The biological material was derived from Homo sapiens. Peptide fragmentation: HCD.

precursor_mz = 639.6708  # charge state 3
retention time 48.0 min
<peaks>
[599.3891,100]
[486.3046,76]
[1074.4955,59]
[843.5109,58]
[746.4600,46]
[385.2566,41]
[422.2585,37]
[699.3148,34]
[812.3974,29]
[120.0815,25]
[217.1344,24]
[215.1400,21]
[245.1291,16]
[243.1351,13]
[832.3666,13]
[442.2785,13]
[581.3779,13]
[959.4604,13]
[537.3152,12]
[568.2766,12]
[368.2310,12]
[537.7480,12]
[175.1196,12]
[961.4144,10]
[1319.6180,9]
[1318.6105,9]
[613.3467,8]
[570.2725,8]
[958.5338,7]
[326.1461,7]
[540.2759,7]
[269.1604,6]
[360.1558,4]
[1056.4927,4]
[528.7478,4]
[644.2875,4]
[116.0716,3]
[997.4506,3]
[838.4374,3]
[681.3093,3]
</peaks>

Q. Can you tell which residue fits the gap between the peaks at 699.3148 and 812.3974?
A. Gap 113.0826: leucine or isoleucine (L/I), residue mass 113.0841.

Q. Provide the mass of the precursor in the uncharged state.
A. 1915.991 Da [(m/z − 1.00728) × 3].

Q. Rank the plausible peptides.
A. IETSHMIFDPFLTPLR 99%

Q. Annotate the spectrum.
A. 120.0815 immonium F, 175.1196 y1+, 215.1400 a2+, 217.1344 int(PF-CO), 243.1351 b2+, 245.1291 int(PF), 326.1461 int(TSH), 360.1558 int(FDP), 368.2310 y3-NH3+, 385.2566 y3+, 422.2585 y7++, 486.3046 y4+, 528.7478 b9-H2O++, 537.7480 b9++, 540.2759 a5+, 568.2766 b5+, 581.3779 y5-H2O+, 599.3891 y5+, 681.3093 b6-H2O+, 699.3148 b6+, 746.4600 y6+, 812.3974 b7+, 843.5109 y7+, 958.5338 y8+, 959.4604 b8+, 1056.4927 b9-H2O+, 1074.4955 b9+, 1318.6105 b11+, 1319.6180 b11+ isotope

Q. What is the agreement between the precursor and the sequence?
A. theoretical_mz=639.6695; error=+2.1 ppm.

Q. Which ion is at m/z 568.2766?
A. For m/z 568.2766, the assignment is b5+: the first 5 residues (IETSH), charge 1+.

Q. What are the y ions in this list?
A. y1, y3, y4, y5, y6, y7 and y8.

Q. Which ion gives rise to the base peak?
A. m/z 599.3891 is identified as y5+, representing the last 5 residues (LTPLR), charge 1+.